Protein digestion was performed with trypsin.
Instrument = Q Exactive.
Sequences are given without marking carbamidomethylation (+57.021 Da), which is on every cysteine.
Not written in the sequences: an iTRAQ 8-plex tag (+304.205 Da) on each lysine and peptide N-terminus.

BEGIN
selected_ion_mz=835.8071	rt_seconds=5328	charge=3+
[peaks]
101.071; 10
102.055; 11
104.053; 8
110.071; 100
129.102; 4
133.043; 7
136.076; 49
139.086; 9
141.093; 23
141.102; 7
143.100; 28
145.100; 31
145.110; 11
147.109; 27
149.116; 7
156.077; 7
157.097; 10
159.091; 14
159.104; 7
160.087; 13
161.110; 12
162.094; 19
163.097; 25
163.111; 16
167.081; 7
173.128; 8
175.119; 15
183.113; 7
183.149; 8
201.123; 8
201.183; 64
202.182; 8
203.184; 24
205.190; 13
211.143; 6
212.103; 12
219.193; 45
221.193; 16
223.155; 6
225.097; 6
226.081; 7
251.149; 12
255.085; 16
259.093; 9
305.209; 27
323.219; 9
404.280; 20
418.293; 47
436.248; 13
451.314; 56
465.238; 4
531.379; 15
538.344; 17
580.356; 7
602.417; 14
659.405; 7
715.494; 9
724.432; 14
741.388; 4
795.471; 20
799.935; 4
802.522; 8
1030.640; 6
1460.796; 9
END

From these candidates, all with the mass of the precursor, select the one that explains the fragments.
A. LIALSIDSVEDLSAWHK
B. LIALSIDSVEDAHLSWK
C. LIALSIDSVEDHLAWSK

Candidate C: LIALSIDSVEDHLAWSK. Tally of matched b and y ions: 8 for A, 9 for B and 11 for C.

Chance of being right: 99%
Fragment matches: 102.055 = immonium E, 110.071 = immonium H, 159.091 = immonium W, 305.209 = cleaved tag, 418.293 = b(1), 451.314 = y(1), 531.379 = b(2), 538.344 = y(2), 602.417 = b(3), 715.494 = b(4), 724.432 = y(3), 795.471 = y(4), 802.522 = b(5), 1030.640 = b(7), 1460.796 = b(11)